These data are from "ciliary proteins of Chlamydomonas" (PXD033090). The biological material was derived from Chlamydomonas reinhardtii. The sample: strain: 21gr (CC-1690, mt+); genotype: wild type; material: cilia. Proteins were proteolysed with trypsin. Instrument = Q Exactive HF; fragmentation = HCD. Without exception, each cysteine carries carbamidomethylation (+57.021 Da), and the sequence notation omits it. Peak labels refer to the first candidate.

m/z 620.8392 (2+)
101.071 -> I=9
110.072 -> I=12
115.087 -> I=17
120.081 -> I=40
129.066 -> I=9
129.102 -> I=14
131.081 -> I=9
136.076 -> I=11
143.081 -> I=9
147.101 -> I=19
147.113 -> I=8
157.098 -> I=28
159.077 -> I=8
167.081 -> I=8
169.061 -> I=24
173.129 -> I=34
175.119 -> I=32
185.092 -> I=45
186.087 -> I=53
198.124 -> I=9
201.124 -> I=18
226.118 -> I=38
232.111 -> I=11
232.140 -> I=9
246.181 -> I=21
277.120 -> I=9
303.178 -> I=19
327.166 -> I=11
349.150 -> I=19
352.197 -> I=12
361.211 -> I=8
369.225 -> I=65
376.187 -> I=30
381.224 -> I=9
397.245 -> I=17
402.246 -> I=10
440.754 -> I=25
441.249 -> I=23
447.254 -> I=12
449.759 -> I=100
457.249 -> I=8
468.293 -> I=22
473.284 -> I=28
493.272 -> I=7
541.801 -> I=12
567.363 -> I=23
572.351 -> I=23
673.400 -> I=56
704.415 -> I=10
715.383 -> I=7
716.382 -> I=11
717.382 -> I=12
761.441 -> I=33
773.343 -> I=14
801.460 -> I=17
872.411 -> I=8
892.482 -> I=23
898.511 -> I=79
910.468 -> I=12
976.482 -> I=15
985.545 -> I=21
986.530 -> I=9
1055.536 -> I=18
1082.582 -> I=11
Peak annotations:
y1 +R 175.119
y2 +G 232.140
y3 +A 303.178
y4 +V 402.246
y5 +A 473.284
y6 +V 572.351
y7 +T 673.400
y8 +Q 801.460
y9 +P 898.511
y9++ 449.759
y10 +S 985.545
y10++ 493.272
y11++ +P 541.801
b2 +AS 159.077
y9-H2O++ 440.754
y9-NH3++ 441.249
a2 131.081
int. PQT 327.166
Q immonium 101.071
Top candidate: ASPSPQTVAVAGR
Conf.: 99%
Precursor error: +5.4 ppm
Intensity explained: 37%
Bond coverage: 11 of 12
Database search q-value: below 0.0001
Protein: Uncharacterized protein (CHLRE_11g479550v5, A0A2K3D8K9)
Protein's organism: Chlamydomonas reinhardtii
Precursor neutral mass: 1239.664 Da
Probable second peptide in the scan: GQYMGHVVPPR, 2+, precursor 620.82. Ions: b2 186.087, b3 349.150, y3 369.225, y4 468.293, y5 567.363, y7 761.441, b7 773.343, b8 872.411, y8 892.482